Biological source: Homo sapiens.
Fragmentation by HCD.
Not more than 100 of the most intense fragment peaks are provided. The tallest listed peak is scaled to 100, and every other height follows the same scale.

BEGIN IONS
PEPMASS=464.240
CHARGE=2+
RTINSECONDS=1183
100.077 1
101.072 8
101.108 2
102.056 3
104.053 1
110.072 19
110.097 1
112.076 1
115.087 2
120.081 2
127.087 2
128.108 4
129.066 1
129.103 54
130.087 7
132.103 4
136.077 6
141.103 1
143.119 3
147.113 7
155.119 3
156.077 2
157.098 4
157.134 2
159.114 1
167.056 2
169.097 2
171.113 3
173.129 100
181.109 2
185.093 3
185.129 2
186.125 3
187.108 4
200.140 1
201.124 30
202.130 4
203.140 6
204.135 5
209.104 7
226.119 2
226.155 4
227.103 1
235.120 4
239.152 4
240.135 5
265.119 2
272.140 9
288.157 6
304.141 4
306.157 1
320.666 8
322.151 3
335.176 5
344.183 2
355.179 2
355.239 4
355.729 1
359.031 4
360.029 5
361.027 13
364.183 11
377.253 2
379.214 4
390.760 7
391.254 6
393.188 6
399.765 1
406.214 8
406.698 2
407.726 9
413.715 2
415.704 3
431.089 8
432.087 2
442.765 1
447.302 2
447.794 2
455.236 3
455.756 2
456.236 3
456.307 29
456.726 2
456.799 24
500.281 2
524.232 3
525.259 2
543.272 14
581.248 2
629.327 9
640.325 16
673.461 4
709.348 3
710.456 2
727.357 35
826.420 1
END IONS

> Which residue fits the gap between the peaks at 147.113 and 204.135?
The interval measures 57.022 and matches glycine (G), residue mass 57.021.

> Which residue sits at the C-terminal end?
K, lysine.

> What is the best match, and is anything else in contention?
{"TVSPHAMGK": "99%"}

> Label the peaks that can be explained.
a(2) 173.129
y(1)-18 129.103
y(7) 727.357
b(2) 201.124
imm(H) 110.072
y(6) 640.325
y(5) 543.272
y(7)(2+) 364.183
y(5)(2+) 272.140
y(6)(2+) 320.666
y(4) 406.214
y(1) 147.113
internal-HA 209.104
y(1)-17 130.087
internal-SPHA 393.188
b(3) 288.157
y(3) 335.176
y(2) 204.135
internal-PH 235.120
internal-SPH-18 304.141
b(2) isotope 202.130
y(2)-17 187.108
internal-SP-28 157.098
internal-SP 185.093
y(2)-18 186.125
prec-18(2+) 455.236
y(7)-18 709.348
internal-SPH 322.151
imm(K) 101.108
y(7)-18(2+) 355.179
y(8)(2+) 413.715
internal-HA-28 181.109
imm(M) 104.053
internal-PHA 306.157
y(8) 826.420

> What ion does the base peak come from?
m/z 173.129, ion a(2), the first 2 residues (TV), charge 1+, minus CO.

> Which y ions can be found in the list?
y1, y2, y3, y4, y5, y6, y7 and y8.

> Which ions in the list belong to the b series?
b2 and b3.